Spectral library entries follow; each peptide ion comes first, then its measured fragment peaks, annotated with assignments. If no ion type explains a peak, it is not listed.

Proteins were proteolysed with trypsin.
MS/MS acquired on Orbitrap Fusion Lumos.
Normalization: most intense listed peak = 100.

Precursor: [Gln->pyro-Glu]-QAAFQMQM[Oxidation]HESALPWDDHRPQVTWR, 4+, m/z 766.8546
175.119	3	y1
276.134	8	int(FQ)
347.171	3	int(AFQ)
373.187	11	a4
401.182	13	b4
418.208	3	int(AAFQ)
514.193	4	int(PWDD)
529.241	9	b5
531.596	32	y12+++
540.297	57	y8++
569.290	3	y13+++
597.810	9	y9++
635.753	3	b11-H2O++
655.323	8	y10++
660.281	4	b6
703.577	4	y22++++
703.828	5	y22++++ M+1
704.079	5	y22++++ M+2
710.681	5	y17+++
748.363	11	y11++
759.692	5	y18+++
786.426	5	y6
787.885	6	y12-H2O++
788.381	7	y12-NH3++
796.889	100	y12++
802.378	3	y19+++
802.712	6	y19+++ M+1
846.059	37	y20+++
853.431	8	y13++
888.744	17	y21+++
888.950	7	y14++
932.466	12	y15++
937.768	6	y22+++
996.987	8	y16++
1065.517	6	y17++
1341.535	3	b12-H2O
1342.532	4	b12-H2O M+1
1359.545	12	b12
1472.629	7	b13
Assignment confidence: 90%
Not ruled out: [Gln->pyro-Glu]-QAAFQM[Oxidation]QMHESALPWDDHRPQVTWR | 10%

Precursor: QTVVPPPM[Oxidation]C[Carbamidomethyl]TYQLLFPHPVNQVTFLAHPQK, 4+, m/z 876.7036
207.124	7	int(PH-CO)
212.103	13	b2-H2O
226.119	8	int(PQ)
230.114	31	b2
235.119	15	int(PH)
301.187	6	a3
311.171	38	b3-H2O
329.182	40	b3
372.224	49	y3
400.256	8	a4
410.240	46	b4-H2O
411.224	8	b4-NH3
428.250	42	b4
439.201	12	int(PPPM[Oxidation])
509.283	9	y4
525.303	7	b5
580.320	9	y5
693.404	7	y6
700.279	9	int(PPPM[Oxidation]C[Carbamidomethyl]T)
739.910	19	y13++
808.439	12	y14++
840.472	8	y7
856.965	47	y15++
930.500	19	y16++
941.520	26	y8
961.488	10	y24+++
987.042	26	y17++
993.839	24	y25+++
1026.189	100	y26+++
1043.583	23	y18++
1099.102	11	y19-NH3++
1107.608	16	y19++
1189.144	11	y20++
1189.646	20	y20++ M+1
1282.690	9	y11
1319.684	6	y22++
1478.811	40	y13
1712.922	11	y15
Assignment confidence: 99%